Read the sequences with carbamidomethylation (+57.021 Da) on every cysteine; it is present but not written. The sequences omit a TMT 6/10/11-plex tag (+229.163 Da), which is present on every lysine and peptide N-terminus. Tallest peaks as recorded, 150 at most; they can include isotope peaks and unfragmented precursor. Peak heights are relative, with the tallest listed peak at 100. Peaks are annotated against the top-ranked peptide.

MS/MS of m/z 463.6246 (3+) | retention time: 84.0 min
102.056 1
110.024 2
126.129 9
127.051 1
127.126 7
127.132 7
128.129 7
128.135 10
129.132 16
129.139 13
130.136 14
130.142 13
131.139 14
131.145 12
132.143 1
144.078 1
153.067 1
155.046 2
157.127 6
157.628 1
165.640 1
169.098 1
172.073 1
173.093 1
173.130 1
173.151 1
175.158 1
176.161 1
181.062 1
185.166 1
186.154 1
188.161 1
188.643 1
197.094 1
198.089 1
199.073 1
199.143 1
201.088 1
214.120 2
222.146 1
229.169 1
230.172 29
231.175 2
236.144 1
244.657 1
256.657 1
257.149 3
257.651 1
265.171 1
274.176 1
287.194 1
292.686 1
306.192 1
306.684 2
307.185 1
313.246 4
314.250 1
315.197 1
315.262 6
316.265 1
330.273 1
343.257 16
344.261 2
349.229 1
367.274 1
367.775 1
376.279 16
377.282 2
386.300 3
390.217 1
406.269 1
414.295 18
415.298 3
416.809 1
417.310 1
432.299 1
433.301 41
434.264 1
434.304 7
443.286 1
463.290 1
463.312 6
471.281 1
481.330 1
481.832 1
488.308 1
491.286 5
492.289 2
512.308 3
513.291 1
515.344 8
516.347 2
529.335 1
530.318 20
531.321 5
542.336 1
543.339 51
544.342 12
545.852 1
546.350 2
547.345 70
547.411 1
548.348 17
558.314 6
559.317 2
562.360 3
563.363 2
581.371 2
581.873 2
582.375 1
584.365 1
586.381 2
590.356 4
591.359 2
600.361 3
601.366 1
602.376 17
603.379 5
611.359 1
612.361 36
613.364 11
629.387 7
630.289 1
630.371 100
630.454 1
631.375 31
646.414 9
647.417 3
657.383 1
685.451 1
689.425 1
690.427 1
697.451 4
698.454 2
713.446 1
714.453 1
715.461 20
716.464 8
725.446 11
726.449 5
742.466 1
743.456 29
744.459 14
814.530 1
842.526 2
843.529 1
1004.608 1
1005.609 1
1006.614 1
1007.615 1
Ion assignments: 376.279 [y1], 188.643 [y1^2], 433.301 [y2], 547.345 [y3], 274.176 [y3^2], 646.414 [y4], 343.257 [b1], 414.295 [b2], 543.339 [b3], 630.371 [b4], 743.456 [b5], 842.526 [b6], 529.335 [y3-18], 530.318 [y3-17], 629.387 [y4-17], 315.197 [y4-17^2], 742.466 [y5-17], 612.361 [b4-18], 725.446 [b5-18], 315.262 [a1], 386.300 [a2], 515.344 [a3], 602.376 [a4], 715.461 [a5], 814.530 [a6], 144.078 [internal-NG-28], 172.073 [internal-NG], 173.093 [internal-AE-28], 201.088 [internal-AE], 214.120 [internal-VN], 102.056 [immonium E], 230.172 [tag ion], 126.129 [tag reporter], 127.126 [tag reporter], 127.132 [tag reporter], 128.129 [tag reporter], 128.135 [tag reporter], 129.132 [tag reporter], 129.139 [tag reporter], 130.136 [tag reporter], 130.142 [tag reporter], 131.139 [tag reporter], 131.145 [tag reporter], 132.143 [tag reporter iso1], 231.175 [tag ion iso1], 316.265 [a1 iso1], 344.261 [b1 iso1], 377.282 [y1 iso1], 415.298 [b2 iso1], 434.304 [y2 iso1], 516.347 [a3 iso1], 531.321 [y3-17 iso1], 544.342 [b3 iso1], 548.348 [y3 iso1], 603.379 [a4 iso1], 613.364 [b4-18 iso1], 631.375 [b4 iso1], 647.417 [y4 iso1], 716.464 [a5 iso1], 726.449 [b5-18 iso1], 744.459 [b5 iso1], 843.529 [b6 iso1]
Top candidate: LAESLVNGK
Confidence in the match: 99%
Mods: only the fixed ones | Calculated monoisotopic mass: 1387.8441 Da | Precursor error: +5.7 ppm | Share of listed intensity explained: 86% | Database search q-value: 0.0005

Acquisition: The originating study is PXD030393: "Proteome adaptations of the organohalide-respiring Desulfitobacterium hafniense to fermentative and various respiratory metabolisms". The sample is from Desulfitobacterium hafniense DCB-2. Recorded for this sample: strain: DCB-2; material: cells; extract: OFF-Gel peptide fraction; fraction: 07. Protein cleavage by trypsin. Spectra were acquired by HCD fragmentation; the instrument was Orbitrap Fusion Lumos.